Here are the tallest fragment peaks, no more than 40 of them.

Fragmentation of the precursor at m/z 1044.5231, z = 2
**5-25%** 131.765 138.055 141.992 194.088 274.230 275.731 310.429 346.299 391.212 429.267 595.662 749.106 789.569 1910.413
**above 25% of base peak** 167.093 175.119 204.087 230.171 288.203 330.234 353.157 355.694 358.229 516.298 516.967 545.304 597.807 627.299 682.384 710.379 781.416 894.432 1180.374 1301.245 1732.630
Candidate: [TMT6plex]-QASH[Carbamidomethyl]AQLGDAYDQEIR
Reliability: 0.90
Mods: a TMT 6/10/11-plex tag on the N-terminus and carbamidomethylation on H4
Monoisotopic mass: 2087.0235 Da
Share of listed intensity explained: 55%
Bond coverage: 9 of 15
From protein: Neurofilament medium polypeptide (Nefm, P08553)
Observed mass: 2087.032 Da
Order not shown by the fragments: Q6-D9, A10-D12, Q13-E14
Matched peaks:
175.119: y1
230.171: intact tag
288.203: y2
330.234: a1
353.157: int(ASH[Carbamidomethyl])
358.229: b1
429.267: b2
516.298: b3
545.304: y4
597.807: b9++
682.384: a4
710.379: b4
781.416: b5
894.432: y7

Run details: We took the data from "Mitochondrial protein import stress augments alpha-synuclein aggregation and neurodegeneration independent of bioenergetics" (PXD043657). The sample material stems from Mus musculus. Sample conditions: material: spinal cord, Triton X-100 insoluble fraction; extract: 0.5% Triton X-100 insoluble fraction. Peptides were generated by digestion with trypsin. Instrument for these spectra: Orbitrap Fusion Lumos.